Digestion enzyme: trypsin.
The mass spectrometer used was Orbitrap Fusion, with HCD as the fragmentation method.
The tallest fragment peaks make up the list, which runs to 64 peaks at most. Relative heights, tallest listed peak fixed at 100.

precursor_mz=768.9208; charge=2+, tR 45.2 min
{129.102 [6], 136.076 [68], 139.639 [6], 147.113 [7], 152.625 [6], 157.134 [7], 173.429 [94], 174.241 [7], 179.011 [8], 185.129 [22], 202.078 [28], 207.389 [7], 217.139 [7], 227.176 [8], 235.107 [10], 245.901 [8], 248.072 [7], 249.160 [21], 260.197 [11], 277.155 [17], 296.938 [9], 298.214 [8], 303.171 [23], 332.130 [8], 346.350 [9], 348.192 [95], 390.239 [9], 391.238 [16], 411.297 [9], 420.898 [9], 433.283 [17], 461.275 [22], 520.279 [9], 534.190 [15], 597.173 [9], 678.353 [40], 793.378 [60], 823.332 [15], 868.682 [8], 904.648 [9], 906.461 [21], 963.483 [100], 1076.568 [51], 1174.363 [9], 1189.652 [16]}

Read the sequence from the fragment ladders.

Neutral precursor mass: 1535.827 Da, from m/z 768.9208 at charge 2+.

y series (read from the C-terminus; start 19.018, water plus a proton):
y1 147.113: +128.095 = K
y2 260.197: +113.084 = L/I
y3 391.238: +131.041 = M
y4 520.279: +129.041 = E
y6 678.353: +158.074 = a gap that fits A + S, or G + T (order open)
y7 793.378: +115.025 = a gap consistent with D
y8 906.461: +113.083 = L/I
y9 963.483: +57.022 = G
y10 1076.568: +113.085 = L/I
y11 1189.652: +113.084 = L/I
Final y -> MH+: 347.18 = a gap of unknown composition

With a proton (1.007) as the starting point, the b ladder from the N-terminus reads:
b2 185.129: +184.122 = a gap that fits A + L/I (order open)
b3 348.192: +163.063 = Y
b4 461.275: +113.083 = L/I

Reading, N- to C-terminus: (184.122 Da)YLLGL(115.025 Da)(158.074 Da)EMLK (unresolved stretches are given as masses). L = Leu or Ile.

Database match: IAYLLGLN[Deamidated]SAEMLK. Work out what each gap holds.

184.122: IA, 184.121 by calculation
115.025: N[Deamidated], 115.027 by calculation
158.074: SA, 158.069 by calculation
Peptide mass: 1535.827 Da (calculated).

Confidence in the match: almost certain, 99%
What each peak is: y_1 (147.113) | y_2 (260.197) | y_3 (391.238) | y_4 (520.279) | y_6 (678.353) | y_7 (793.378) | y_8 (906.461) | y_9 (963.483) | y_10 (1076.568) | y_11 (1189.652) | b_2 (185.129) | b_3 (348.192) | b_4 (461.275) | y_1-H2O (129.102) | a_2 (157.134) | a_4 (433.283) | int LL (227.176) | int AY (235.107) | int YL-CO (249.160) | int YL (277.155) | int AEM (332.130) | int YLL (390.239) | imm. Y (136.076)